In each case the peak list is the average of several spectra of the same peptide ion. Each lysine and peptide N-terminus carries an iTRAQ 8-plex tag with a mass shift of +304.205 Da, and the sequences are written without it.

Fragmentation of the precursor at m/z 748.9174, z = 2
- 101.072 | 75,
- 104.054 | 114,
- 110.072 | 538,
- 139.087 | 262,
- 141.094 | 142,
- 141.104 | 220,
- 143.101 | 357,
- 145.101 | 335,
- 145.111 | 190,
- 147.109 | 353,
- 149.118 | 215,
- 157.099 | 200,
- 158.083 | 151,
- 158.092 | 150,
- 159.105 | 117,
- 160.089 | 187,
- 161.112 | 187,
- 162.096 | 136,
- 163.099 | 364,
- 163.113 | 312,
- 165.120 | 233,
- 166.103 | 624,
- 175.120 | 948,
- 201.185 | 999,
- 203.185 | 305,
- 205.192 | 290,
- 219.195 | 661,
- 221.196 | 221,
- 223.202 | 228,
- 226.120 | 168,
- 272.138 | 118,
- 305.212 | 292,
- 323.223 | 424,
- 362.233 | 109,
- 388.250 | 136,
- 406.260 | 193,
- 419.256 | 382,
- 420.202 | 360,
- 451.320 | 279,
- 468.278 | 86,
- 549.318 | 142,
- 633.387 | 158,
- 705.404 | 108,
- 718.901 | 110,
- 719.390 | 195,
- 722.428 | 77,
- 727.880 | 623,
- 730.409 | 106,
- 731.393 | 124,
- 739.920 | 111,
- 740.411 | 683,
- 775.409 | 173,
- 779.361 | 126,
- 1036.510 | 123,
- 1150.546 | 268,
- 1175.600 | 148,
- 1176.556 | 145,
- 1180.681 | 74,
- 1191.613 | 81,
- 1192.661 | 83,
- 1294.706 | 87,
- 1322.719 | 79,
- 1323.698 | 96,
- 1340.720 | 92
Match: NFRPEFINR, firm
Modified residues: only the fixed ones; Formula: C61[13C]7H105N20[15N]O17; Share of listed intensity explained: 21%; Bonds covered: 4 of 8; Protein: Chaperone protein ClpB (clpB, P63284); Protein positions: 748-756
Explained peaks: 158.092 (y1-NH3), 175.120 (y1), 272.138 (y2-NH3), 305.212 (cleaved tag), 419.256 (b1), 549.318 (y4), 705.404 (b3-NH3), 722.428 (b3), 739.920 (prec-H2O^2), 740.411 (prec-NH3^2), 775.409 (y6), 1322.719 (b8)

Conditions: The sample originates from Escherichia coli. MS/MS fragmentation: HCD.